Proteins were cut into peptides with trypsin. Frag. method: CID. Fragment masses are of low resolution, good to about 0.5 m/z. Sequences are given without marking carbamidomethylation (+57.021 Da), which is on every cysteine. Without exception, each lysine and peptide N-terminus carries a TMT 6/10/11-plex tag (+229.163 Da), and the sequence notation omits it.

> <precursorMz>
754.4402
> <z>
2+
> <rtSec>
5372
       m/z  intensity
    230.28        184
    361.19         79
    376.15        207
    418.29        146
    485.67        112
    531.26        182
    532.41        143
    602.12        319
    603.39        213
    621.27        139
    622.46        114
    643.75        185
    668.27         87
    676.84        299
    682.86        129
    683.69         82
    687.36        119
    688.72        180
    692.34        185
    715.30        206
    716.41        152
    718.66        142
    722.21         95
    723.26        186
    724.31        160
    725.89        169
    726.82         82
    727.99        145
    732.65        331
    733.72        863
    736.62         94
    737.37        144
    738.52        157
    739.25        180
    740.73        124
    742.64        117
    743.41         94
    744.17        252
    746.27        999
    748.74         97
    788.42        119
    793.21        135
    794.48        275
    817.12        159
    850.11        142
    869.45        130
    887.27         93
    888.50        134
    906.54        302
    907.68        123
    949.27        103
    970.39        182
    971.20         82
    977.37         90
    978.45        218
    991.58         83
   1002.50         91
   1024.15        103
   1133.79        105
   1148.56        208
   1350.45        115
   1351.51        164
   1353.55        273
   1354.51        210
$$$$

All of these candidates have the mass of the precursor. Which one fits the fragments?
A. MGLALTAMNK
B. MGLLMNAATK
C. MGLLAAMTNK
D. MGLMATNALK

The answer is A.

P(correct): 0.99
Annotation: y1 (376.15), y3 (621.27), y4 (692.34), y5 (793.21), y6 (906.54), y7 (977.37), b1 (361.19), b2 (418.29), b3 (531.26), b4 (602.12), b5 (715.30), b7 (887.27), b7-H2O (869.45), p-NH3^2+ (746.27), y6 13C (907.68)